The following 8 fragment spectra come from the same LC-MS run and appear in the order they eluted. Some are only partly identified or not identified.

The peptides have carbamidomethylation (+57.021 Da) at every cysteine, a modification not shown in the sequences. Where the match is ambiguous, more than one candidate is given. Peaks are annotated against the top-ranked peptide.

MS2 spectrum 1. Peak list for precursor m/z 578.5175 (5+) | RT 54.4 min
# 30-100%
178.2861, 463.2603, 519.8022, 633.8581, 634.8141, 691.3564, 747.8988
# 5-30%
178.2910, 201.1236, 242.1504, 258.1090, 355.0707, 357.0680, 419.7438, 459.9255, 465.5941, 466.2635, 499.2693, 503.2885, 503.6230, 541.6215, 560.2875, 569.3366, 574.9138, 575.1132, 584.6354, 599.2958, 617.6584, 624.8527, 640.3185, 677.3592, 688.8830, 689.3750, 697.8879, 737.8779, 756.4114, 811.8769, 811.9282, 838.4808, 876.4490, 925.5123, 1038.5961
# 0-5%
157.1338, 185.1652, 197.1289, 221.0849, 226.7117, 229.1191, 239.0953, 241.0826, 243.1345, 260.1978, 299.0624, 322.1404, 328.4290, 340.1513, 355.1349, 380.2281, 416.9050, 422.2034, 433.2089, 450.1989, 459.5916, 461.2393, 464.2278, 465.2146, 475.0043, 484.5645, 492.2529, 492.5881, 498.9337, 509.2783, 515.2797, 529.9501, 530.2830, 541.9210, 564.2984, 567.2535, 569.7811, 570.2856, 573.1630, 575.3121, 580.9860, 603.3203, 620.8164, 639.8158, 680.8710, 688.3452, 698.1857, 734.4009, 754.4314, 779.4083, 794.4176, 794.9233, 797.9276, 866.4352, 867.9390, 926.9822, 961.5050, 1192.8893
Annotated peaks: b11^2+ (691.3564), b10^2+ (634.8141), y10^2+ (519.8022), y12^2+ (633.8581), y9^2+ (463.2603), b12^2+ (747.8988), y13^2+ (697.8879), b14^2+ (876.4490), y11^2+ (569.3366), y13-NH3^2+ (689.3750), b13^2+ (811.9282), y9 (925.5123), y13^3+ (465.5941), b13^3+ (541.6215), y12-H2O^2+ (624.8527), b14^3+ (584.6354), b12^3+ isotope (499.2693), y6^3+ (242.1504), b9^2+ (599.2958), y8^2+ (419.7438), precursor-H2O^5+ (574.9138), y8 (838.4808), y13-H2O^2+ (688.8830), y14^3+ isotope (503.6230), b15^3+ (617.6584), internal IS (201.1236), y10 (1038.5961), y14^3+ (503.2885), precursor-NH3^5+ (575.1132), internal QE (258.1090), b12^3+ (498.9337), precursor-NH3^5+ isotope (575.3121), b14-NH3^2+ (867.9390), y2 (260.1978), y14^2+ (754.4314), b7^2+ (461.2393), internal EV (229.1191)
Putative peptide: VVW[+31.9898]HNRPFEAIIQEVISGGHDLVLK
Match confidence: moderate

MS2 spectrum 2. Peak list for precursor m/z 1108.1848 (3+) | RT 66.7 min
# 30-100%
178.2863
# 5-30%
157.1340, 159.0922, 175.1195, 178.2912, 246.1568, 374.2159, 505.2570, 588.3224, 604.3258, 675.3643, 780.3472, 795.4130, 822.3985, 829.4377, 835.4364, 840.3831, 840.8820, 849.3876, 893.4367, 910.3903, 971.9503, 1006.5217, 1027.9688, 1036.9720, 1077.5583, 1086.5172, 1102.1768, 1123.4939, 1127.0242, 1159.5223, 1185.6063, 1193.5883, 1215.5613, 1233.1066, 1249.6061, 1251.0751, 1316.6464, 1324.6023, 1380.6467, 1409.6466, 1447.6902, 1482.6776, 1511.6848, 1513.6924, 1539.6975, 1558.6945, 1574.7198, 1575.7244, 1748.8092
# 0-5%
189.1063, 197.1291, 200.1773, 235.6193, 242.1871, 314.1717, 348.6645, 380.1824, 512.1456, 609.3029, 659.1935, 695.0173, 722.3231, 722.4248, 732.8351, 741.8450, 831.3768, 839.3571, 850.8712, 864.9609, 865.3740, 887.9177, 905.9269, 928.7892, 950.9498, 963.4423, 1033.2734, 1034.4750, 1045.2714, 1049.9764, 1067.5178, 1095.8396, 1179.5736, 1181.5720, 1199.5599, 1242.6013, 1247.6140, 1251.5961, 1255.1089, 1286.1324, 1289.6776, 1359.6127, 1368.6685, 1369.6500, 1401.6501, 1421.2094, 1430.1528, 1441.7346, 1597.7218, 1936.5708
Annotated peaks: y8 (893.4367), y12 (1249.6061), y4 (505.2570), y13 (1380.6467), y1 (175.1195), y3 (374.2159), y6 (675.3643), y14 (1511.6848), b16-NH3^2+ (840.8820), y5 (604.3258), y2 (246.1568), y7 (822.3985), y14-CH4SO (1447.6902), y9 (1006.5217), precursor-CH4SO^3+ (1086.5172), b19^2+ (1036.9720), b8 (910.3903), y10 (1077.5583), y13-CH4SO (1316.6464), b16-H2O^2+ (840.3831), b19-H2O^2+ (1027.9688), y8-CH4SO (829.4377), b14 (1482.6776), y12-CH4SO (1185.6063), b16^2+ (849.3876), precursor-NH3^3+ (1102.1768), b26^2+ (1359.6127), b14-H2O^2+ (732.8351), b14^2+ (741.8450), b7 (839.3571), b17^2+ (905.9269)
Putative peptide: EACPMHLAPTSSTVNTLMMGDALAM[+15.9949]AVMQAR via the M+1 peak
Match confidence: strong

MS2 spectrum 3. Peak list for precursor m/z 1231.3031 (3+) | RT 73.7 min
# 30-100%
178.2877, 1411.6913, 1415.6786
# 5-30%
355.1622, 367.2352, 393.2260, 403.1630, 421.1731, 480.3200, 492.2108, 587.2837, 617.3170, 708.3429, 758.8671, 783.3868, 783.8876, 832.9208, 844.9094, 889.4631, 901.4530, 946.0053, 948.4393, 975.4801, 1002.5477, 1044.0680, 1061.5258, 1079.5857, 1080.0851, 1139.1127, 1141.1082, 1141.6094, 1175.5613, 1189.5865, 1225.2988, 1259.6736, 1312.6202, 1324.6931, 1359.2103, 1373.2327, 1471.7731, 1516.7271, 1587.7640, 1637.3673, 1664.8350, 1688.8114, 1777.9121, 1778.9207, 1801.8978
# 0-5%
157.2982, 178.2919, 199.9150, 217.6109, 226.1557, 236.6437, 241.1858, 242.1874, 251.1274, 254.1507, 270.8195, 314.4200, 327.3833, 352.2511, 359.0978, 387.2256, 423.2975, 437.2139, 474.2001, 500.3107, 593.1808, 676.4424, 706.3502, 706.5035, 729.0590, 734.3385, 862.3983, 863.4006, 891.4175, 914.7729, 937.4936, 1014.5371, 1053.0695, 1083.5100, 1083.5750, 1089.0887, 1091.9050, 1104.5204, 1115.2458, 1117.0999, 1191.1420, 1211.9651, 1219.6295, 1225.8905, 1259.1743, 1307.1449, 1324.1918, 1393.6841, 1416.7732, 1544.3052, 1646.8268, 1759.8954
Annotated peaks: y12 (1415.6786), b12 (1411.6913), y12^2+ (708.3429), y13 (1516.7271), y14 (1587.7640), precursor-H2O^3+ (1225.2988), b15^2+ (832.9208), y8 (948.4393), b16^2+ (889.4631), b17^2+ (946.0053), y21^2+ isotope (1141.6094), y15 (1688.8114), y13^2+ (758.8671), y23^2+ isotope (1259.6736), b15 (1664.8350), b4 (492.2108), y21^2+ (1141.1082), internal PGVL (367.2352), b20-NH3^2+ (1080.0851), y9 (1061.5258), b3-H2O (403.1630), internal PGVLL (480.3200), y25^2+ (1359.2103), y16^2+ (901.4530), b16 isotope (1778.9207), b11 (1312.6202), y16 (1801.8978), y10 (1189.5865), internal PEQ (355.1622), b21^2+ (1139.1127), b14^2+ isotope (783.8876), y15^2+ (844.9094), b3 (421.1731), y3 (393.2260), b16 (1777.9121), b19-H2O^2+ (1044.0680), b8 (975.4801), b14^2+ (783.3868), y5 (617.3170), b18^2+ (1002.5477), b20-H2O^2+ (1079.5857), b5-H2O (587.2837), b10 (1175.5613), y18^2+ (1014.5371), b15-H2O (1646.8268), b4-H2O (474.2001), internal VPG (254.1507), y23^2+ (1259.1743), b12-H2O (1393.6841), y28^2+ (1544.3052), y20-H2O^2+ (1083.5750), b19^2+ (1053.0695), y7 (891.4175), b16-H2O (1759.8954), b12^2+ (706.3502), b6 (734.3385), b7 isotope (863.4006), b17-NH3^2+ (937.4936), b7 (862.3983), internal LTAT (387.2256), internal AEHV (437.2139)
Putative peptide: EYQAIEQLAEHVPGVLLLTATPEQLGME[+14.0157]SHFAR
Match confidence: strong

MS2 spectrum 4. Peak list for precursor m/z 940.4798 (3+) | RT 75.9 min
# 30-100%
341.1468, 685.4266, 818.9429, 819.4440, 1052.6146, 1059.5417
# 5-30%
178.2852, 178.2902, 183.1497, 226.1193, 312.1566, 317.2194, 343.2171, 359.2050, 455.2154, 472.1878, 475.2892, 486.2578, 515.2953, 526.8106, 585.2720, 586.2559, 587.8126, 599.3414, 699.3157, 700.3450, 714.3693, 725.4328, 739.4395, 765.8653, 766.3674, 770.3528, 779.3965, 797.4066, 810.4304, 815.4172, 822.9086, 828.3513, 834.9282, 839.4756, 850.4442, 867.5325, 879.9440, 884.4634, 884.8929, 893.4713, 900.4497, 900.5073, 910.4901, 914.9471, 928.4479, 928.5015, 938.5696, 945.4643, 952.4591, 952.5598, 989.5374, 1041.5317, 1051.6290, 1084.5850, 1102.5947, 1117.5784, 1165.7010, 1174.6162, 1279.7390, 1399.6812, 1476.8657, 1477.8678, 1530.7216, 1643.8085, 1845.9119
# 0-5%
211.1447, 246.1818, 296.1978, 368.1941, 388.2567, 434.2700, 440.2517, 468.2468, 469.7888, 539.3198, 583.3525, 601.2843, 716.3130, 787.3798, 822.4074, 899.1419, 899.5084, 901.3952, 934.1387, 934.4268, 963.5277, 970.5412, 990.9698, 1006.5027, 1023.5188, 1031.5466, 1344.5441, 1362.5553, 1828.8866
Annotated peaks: no ion series assigned
Putative peptide: no reliable match

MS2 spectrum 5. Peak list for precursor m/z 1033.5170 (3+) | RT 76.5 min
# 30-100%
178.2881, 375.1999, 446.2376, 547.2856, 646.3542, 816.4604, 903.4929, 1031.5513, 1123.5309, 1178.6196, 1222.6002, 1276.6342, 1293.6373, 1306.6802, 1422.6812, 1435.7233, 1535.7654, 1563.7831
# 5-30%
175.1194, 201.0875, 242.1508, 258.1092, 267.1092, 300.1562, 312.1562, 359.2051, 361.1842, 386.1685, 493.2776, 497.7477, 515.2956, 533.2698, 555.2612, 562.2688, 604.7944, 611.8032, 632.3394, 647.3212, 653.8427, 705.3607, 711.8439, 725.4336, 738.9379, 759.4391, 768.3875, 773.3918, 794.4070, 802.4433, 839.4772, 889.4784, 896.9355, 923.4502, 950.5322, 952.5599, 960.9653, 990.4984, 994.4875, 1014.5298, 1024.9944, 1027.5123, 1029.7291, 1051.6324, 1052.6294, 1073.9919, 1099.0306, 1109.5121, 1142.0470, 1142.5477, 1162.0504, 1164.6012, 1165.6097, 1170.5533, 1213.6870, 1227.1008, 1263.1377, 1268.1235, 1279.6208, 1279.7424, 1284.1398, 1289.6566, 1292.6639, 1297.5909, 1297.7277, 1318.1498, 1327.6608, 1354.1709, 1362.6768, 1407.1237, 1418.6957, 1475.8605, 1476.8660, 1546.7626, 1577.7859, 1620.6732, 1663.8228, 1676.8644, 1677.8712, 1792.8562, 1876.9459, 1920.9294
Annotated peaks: y5 (547.2856), y9 (903.4929), y3 (375.1999), b10 (1123.5309), y11 (1178.6196), y8 (816.4604), b11 (1222.6002), y10 (1031.5513), b14 (1535.7654), y6 (646.3542), b23^2+ (1276.6342), y4 (446.2376), b12 (1293.6373), b13 (1422.6812), y12 (1306.6802), y14 (1563.7831), y13 (1435.7233), b20^2+ isotope (1142.5477), b11^2+ (611.8032), b22^2+ (1227.1008), b9 (994.4875), b13^2+ (711.8439), precursor-H2O^3+ (1027.5123), b8 (923.4502), b25^2+ (1362.6768), b12^2+ (647.3212), b20^2+ (1142.0470), b10^2+ (562.2688), y1 (175.1194), b25-NH3^2+ (1354.1709), b14^2+ (768.3875), b15 (1663.8228), b9^2+ (497.7477), b21^2+ (1170.5533), y7 (759.4391), b17^2+ (960.9653), y14-NH3 (1546.7626), y12-NH3 (1289.6566), y15 isotope (1677.8712), b7 (794.4070), b4 (493.2776), y17 (1876.9459), b16^2+ (896.9355), b23-NH3^2+ (1268.1235), b16 (1792.8562), internal QE (258.1092), y10-NH3 (1014.5298), internal AE (201.0875), y13-NH3 (1418.6957), b2 (267.1092), b24-H2O^2+ (1318.1498), internal AEV (300.1562), y15 (1676.8644), internal QEQ (386.1685), y14-H2O^2+ (773.3918), y12^2+ (653.8427), b17 (1920.9294), b21-NH3^2+ (1162.0504), b6-H2O (705.3607), internal IQ (242.1508)
Putative peptide: HEIISE[+14.0157]AEAEVAEIQEQFQSGLVTAGE[+14.0157]R
Match confidence: strong

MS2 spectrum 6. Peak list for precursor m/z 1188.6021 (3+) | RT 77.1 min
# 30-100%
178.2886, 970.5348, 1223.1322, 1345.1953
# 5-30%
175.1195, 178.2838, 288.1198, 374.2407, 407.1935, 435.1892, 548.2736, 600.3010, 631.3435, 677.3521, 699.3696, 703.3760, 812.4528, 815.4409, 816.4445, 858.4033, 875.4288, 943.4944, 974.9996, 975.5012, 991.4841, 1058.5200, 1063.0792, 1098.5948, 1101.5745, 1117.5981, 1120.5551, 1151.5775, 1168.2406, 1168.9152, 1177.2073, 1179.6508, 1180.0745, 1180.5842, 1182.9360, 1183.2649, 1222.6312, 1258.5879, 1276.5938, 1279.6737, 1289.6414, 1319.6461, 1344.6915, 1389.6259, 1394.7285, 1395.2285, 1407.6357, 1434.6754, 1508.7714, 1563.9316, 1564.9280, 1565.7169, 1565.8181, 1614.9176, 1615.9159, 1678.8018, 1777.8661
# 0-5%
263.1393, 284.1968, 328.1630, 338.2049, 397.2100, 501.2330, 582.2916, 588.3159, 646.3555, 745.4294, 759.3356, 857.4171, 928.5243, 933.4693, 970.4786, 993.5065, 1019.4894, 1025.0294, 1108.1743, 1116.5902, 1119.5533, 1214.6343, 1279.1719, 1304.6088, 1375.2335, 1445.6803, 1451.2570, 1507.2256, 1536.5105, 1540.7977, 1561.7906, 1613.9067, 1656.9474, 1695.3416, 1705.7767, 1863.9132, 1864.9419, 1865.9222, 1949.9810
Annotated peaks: y25^2+ (1345.1953), y23^2+ (1223.1322), y28^2+ (1508.7714), y26^2+ isotope (1395.2285), precursor-NH3^3+ isotope (1183.2649), y24^2+ (1279.6737), b3 (288.1198), b8 (875.4288), b8-NH3 (858.4033), y12 (1289.6414), y26^2+ (1394.7285), b4 (435.1892), precursor-NH3^3+ (1182.9360), b5 (548.2736), y7 (677.3521), a4 (407.1935), b10 isotope (1120.5551), y17 (1864.9419), internal NNV (328.1630), b7-NH3 (759.3356), y23-NH3^2+ (1214.6343), internal IPDA (397.2100), b10 (1119.5533), y19^2+ (1025.0294), b8-H2O (857.4171)
Putative peptide: TADFINNVMIPDALAIGQFN[+0.9840]KPWSEIGTGLSDK
Match confidence: moderate
Other possibilities: TADFINNVMIPDALAIGQ[+0.9840]FNKPWSEIGTGLSDK - very weak
The peaks do not settle the modification site.

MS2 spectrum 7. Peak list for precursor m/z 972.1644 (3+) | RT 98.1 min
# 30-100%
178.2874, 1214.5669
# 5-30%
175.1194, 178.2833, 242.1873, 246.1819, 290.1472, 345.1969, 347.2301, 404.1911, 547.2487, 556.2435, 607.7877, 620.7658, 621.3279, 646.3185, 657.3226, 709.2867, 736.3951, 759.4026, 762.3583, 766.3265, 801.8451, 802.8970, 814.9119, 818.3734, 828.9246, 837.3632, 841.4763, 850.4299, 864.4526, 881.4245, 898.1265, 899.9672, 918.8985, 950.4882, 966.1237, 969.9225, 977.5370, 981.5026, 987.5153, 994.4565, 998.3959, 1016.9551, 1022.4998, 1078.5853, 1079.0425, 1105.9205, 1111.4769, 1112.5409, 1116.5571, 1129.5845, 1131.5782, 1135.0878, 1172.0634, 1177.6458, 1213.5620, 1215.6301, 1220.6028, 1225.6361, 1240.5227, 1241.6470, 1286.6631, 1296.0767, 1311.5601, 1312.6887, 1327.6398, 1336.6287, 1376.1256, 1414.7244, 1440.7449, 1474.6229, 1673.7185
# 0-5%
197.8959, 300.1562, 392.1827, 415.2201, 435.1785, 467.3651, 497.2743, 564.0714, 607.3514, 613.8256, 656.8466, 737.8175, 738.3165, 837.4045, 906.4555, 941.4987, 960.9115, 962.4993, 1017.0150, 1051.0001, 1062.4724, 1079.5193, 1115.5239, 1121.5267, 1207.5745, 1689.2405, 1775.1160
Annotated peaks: y9 (1116.5571), y5 (646.3185), y4 (547.2487), b6 (657.3226), y11 (1286.6631), y10 (1215.6301), b11 (1225.6361), y6 (759.4026), y8 (987.5153), y1 (175.1194), b9 (981.5026), y3 (404.1911), y19^2+ (1129.5845), b10 (1112.5409), y12 (1414.7244), y2 (290.1472), b4 (415.2201), internal AVE (300.1562)
Putative peptide: TALENQPNLMIFQQAVEDLIVE[+14.0157]NDR
Match confidence: strong

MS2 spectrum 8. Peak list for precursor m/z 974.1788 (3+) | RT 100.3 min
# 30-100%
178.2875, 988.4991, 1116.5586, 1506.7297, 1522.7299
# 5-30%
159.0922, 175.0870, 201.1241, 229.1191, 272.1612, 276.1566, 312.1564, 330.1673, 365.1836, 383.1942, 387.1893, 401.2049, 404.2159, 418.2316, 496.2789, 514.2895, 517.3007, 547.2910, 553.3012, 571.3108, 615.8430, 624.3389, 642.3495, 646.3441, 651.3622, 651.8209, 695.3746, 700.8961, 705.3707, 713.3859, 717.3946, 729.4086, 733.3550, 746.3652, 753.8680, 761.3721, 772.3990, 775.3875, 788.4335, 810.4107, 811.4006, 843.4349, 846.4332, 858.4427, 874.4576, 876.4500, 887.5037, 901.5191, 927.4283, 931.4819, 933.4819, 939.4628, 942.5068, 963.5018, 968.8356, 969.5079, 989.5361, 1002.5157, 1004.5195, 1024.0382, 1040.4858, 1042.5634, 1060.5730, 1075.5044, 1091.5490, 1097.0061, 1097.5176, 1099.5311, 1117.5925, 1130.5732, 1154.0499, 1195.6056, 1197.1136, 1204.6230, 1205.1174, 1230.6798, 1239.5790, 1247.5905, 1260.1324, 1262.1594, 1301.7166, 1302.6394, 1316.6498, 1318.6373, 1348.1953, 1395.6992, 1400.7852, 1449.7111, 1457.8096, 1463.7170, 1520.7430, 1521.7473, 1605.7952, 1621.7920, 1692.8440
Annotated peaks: no ion series assigned
Putative peptide: not identified

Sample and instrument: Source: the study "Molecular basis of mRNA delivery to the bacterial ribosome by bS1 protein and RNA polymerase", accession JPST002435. Biological source: Escherichia coli. Recorded for this sample: fraction: peptide SEC fraction 6. Proteolytic enzyme: trypsin. MS instrument: Orbitrap Fusion Lumos | fragmentation: HCD.